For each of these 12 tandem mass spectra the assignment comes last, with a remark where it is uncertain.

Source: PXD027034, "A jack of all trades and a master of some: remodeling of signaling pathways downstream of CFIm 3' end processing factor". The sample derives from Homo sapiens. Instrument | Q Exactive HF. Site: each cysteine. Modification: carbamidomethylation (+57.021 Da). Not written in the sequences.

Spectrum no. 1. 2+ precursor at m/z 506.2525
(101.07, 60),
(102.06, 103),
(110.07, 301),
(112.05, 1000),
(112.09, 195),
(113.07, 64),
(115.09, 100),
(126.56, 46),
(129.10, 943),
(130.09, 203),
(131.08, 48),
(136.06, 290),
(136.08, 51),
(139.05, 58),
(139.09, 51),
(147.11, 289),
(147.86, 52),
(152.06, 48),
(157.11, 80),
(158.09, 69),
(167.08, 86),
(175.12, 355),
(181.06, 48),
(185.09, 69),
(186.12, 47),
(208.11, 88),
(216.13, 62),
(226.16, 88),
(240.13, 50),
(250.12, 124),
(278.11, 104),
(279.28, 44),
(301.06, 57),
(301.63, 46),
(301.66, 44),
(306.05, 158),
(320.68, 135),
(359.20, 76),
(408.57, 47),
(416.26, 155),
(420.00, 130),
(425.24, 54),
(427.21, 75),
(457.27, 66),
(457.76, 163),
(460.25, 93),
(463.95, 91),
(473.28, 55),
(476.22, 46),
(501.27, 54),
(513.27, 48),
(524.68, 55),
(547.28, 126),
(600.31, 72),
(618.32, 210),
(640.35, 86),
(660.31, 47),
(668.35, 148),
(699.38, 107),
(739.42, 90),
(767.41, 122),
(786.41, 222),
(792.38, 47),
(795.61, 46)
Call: no peptide assigned

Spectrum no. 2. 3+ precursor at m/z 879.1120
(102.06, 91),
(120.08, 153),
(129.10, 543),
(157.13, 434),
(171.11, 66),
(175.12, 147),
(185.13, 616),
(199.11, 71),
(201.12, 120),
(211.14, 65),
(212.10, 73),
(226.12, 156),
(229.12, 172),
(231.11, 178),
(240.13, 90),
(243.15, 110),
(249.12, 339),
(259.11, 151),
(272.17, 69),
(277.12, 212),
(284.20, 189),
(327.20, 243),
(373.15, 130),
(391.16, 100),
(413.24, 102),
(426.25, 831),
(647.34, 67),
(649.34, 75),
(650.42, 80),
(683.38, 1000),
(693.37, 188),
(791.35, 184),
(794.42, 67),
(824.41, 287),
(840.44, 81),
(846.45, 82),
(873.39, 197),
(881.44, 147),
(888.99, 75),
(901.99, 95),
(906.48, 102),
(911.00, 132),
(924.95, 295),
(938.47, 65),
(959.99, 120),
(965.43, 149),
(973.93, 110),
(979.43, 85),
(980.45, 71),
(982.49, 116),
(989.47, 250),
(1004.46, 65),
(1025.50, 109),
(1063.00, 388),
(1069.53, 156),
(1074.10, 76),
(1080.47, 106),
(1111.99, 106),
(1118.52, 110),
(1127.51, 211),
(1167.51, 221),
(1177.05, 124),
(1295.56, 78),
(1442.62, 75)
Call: EFNPTKPLLSVNKSTSTPTS(+79.97)PGPR
Confidence: high
Competing matches: EFNPTKPLLSVNKSTSTPT(+79.97)SPGPR [very low]
The doubt is over which residue is modified.
Formula: C112H184N31O40P
Cleavages seen: 10 of 23
Source protein: Ataxin-2-like protein (ATXN2L, Q8WWM7)
Location: 665-688
Organism: Homo sapiens
Fragment assignments, assuming the first:
- y(1), 175.12
- y(2), 272.17
- y(4), 426.25
- y(7), 791.35
- y(9), 979.43
- y(10), 1080.47
- y(11), 1167.51
- y(18)²⁺, 959.99
- b(2), 277.12
- b(3), 391.16
- y(7)-H3PO4, 693.37
- y(8)-H3PO4, 794.42
- y(10)-H3PO4, 982.49
- y(11)-H3PO4, 1069.53
- y(18)-H3PO4²⁺, 911.00
- y(21)-H3PO4²⁺, 1074.10
- b(2)-H2O, 259.11
- b(3)-H2O, 373.15
- a(1), 102.06
- a(2), 249.12
- p-H3PO4³⁺, 846.45
- int(PTK), 327.20
- int(PTKPLL), 650.42
- F immonium, 120.08

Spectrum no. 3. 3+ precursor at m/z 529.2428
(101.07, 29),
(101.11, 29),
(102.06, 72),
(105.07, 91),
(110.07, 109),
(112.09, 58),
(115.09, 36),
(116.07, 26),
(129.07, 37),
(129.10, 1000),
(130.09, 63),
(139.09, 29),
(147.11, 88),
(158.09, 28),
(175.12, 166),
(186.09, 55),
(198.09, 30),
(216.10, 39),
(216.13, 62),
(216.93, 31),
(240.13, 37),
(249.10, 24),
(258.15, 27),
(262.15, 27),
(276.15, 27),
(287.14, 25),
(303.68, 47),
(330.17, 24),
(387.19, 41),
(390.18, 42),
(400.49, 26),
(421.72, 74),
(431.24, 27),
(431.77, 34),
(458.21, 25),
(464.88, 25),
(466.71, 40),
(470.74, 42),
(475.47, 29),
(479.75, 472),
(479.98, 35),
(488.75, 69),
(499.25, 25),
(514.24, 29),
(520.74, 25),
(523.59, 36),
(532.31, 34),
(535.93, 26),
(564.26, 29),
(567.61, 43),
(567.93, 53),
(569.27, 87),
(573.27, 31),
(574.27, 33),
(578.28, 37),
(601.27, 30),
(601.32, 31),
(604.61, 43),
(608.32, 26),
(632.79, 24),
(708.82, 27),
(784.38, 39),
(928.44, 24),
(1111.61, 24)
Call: not identified

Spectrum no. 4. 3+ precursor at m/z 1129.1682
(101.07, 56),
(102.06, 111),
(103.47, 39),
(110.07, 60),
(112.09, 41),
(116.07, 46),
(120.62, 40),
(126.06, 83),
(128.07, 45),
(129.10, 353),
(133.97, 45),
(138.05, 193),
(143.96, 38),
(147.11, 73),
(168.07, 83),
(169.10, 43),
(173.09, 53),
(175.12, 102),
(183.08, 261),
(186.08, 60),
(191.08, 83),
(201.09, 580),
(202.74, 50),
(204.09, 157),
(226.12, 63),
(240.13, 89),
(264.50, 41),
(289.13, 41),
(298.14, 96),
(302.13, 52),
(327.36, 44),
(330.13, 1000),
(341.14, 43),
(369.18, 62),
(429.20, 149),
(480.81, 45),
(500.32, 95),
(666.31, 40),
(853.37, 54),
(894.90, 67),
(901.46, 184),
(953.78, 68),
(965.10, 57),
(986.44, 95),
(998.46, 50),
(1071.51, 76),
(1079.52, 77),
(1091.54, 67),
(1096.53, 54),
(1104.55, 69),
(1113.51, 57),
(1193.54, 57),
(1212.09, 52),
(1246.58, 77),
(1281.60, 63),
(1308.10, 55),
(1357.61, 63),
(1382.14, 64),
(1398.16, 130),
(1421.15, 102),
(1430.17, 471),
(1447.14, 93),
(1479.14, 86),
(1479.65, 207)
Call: not identified

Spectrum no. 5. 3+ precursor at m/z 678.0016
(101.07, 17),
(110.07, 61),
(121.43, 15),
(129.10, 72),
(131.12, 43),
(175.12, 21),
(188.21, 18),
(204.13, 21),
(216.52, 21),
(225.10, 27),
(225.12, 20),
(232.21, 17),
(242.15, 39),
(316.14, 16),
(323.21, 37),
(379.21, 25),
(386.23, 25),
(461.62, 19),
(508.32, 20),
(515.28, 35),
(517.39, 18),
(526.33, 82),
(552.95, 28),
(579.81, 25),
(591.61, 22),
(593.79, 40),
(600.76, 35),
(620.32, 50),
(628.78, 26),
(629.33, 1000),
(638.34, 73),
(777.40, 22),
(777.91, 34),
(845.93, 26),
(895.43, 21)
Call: unassigned

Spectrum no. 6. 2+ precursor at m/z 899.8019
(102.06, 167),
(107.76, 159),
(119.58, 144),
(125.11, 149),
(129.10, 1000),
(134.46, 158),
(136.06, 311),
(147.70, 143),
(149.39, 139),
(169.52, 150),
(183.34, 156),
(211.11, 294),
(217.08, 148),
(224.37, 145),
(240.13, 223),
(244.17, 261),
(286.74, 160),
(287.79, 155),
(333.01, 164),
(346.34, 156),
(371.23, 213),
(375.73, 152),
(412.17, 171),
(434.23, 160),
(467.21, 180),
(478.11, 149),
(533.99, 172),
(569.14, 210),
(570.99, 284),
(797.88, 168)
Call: not identified

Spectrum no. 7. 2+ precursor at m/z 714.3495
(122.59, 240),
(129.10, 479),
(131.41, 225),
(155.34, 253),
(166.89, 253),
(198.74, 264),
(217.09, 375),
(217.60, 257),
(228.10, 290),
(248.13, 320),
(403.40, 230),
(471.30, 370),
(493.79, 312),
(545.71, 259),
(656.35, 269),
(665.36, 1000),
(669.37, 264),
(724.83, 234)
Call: unassigned

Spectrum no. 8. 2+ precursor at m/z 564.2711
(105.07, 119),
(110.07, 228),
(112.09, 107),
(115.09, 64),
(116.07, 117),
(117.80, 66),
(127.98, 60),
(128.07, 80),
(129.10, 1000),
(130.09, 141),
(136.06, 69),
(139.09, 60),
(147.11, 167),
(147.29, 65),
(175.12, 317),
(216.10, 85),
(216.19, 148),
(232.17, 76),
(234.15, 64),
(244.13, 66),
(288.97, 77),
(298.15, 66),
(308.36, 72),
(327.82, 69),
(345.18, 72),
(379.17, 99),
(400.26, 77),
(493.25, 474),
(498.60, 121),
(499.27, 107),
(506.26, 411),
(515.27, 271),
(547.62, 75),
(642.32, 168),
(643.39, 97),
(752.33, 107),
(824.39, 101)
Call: unknown

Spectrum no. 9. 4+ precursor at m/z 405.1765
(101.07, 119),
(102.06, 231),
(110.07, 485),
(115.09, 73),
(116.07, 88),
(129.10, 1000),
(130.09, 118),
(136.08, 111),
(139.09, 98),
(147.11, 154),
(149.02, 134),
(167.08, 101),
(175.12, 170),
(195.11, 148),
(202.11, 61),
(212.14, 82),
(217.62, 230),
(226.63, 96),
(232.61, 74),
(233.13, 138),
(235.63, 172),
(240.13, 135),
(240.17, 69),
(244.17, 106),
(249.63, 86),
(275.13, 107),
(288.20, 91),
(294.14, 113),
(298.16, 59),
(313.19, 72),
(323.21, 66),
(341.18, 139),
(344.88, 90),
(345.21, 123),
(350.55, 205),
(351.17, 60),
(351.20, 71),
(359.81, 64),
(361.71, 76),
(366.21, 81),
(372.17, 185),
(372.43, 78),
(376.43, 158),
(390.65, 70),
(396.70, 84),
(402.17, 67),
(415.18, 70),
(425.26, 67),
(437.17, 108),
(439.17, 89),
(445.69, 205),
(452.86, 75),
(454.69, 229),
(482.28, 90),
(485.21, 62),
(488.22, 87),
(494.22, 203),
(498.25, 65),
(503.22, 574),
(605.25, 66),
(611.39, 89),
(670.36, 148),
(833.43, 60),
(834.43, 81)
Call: unidentified

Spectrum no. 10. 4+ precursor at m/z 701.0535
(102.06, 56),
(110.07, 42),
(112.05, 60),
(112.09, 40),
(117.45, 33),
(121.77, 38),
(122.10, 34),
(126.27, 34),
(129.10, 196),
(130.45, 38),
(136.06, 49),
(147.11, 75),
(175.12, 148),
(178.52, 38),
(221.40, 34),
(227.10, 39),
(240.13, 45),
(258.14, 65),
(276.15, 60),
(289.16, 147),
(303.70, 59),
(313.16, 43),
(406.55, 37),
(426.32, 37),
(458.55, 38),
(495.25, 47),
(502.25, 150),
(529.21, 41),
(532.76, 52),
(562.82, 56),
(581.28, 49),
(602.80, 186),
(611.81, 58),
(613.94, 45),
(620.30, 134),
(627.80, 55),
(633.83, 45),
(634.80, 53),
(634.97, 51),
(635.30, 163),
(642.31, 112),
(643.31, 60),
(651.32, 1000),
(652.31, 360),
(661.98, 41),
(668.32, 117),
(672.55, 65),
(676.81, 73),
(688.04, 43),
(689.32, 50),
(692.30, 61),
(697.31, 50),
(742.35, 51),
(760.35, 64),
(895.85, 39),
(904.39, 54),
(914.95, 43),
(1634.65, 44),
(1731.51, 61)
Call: no reliable match

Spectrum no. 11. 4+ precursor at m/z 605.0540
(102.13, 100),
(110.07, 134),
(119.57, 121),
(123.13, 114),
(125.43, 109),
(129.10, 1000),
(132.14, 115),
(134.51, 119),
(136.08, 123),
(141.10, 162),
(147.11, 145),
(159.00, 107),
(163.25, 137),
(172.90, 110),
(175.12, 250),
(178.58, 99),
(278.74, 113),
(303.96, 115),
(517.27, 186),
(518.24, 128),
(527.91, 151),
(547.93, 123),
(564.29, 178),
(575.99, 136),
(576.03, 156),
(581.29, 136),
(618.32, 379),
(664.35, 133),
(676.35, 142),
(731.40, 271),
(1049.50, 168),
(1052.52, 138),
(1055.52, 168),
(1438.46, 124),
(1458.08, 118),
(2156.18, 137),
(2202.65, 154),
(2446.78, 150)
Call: no confident match

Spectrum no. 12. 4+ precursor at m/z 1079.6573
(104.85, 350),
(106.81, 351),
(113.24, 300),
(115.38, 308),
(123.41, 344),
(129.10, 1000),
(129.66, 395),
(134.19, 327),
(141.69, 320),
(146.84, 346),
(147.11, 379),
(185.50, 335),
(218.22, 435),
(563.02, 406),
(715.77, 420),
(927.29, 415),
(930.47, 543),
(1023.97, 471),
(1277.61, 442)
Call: unassigned